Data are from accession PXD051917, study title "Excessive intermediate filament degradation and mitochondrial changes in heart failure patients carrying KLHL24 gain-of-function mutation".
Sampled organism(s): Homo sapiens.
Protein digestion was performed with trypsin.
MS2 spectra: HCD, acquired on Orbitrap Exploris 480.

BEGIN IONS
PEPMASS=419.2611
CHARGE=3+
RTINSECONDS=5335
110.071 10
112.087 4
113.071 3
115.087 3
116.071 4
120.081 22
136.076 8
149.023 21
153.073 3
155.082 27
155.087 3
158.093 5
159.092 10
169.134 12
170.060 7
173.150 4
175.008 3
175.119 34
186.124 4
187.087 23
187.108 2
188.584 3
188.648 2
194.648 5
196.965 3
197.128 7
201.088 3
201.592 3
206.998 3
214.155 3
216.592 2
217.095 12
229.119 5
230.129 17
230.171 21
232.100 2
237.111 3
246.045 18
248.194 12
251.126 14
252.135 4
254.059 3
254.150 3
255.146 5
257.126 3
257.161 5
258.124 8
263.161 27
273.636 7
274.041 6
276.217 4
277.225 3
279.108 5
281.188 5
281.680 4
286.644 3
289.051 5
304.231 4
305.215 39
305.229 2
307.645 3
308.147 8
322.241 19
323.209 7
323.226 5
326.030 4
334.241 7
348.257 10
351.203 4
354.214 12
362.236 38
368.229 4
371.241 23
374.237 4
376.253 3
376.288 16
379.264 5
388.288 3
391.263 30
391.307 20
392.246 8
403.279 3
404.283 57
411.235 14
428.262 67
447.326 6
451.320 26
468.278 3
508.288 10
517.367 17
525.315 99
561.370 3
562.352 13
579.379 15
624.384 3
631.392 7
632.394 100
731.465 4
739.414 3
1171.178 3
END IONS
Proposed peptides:
- [TMTpro]-VIDVPGPVR (confident)
PTMs: a TMTpro tag on the N-terminus
Molecular formula: C51[13C]7H99N13[15N]2O15
Error: -0.5 ppm
Intensity explained: 51%
Cleavages seen: 7 of 8
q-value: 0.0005
Protein match: Titin (TTN, Q8WZ42)
Position in protein: 14013-14021
Organism: Homo sapiens
Order not shown by the fragments: P7-V8
Peak labels:
imm. R-NH3: 112.087
int. PG: 155.082
y1-NH3: 158.093
int. VP-CO: 169.134
y1: 175.119
y3^2: 186.124
int. VP: 197.128
int. ID: 229.119
int. PGP: 252.135
int. VPG: 254.150
y2-NH3: 257.161
y5^2: 263.161
tag ion: 305.215
int. VPGP: 351.203
y3-NH3: 354.214
y3: 371.241
a1: 376.288
b1: 404.283
y4-NH3: 411.235
y4: 428.262
y5-NH3: 508.288
b2: 517.367
y5: 525.315
y6: 624.384
b3: 632.394
b4: 731.465
y7: 739.414